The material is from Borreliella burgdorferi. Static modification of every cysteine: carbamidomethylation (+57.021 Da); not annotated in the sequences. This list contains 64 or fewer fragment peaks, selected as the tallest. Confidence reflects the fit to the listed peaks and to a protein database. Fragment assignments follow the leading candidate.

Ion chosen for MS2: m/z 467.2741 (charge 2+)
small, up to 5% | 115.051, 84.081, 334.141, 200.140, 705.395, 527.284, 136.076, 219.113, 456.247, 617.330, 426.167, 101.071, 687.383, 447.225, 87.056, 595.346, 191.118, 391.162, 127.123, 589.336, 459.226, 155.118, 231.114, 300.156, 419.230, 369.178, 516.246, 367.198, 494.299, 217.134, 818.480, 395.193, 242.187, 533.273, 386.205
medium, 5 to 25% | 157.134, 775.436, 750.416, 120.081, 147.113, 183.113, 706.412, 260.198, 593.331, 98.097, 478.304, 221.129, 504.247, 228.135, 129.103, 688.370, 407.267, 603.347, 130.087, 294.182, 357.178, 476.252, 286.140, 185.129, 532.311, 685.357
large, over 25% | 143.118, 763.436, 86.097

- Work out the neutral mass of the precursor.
  Applying (m/z − 1.00728) × 2 yields 932.534 Da.

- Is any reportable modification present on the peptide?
  Yes, the peptide has acetylation on the N-terminus.

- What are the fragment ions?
  147.113 [y1 +K]; 294.182 [y2 +F]; 407.267 [y3 +L]; 478.304 [y4 +A]; 300.156 [b3 +(+42.01)-GIS]; 129.103 [y1-H2O]; 130.087 [y1-NH3]; 185.129 [a2]; 84.081 [immonium K-NH3]; 86.097 [immonium L/I]; 120.081 [immonium F]

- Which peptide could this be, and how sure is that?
  1. (+42.01)-GISRALFK - 90%

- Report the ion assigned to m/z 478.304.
  You are looking at y4 at m/z 478.304, which corresponds to the last 4 residues (ALFK), charge 1+.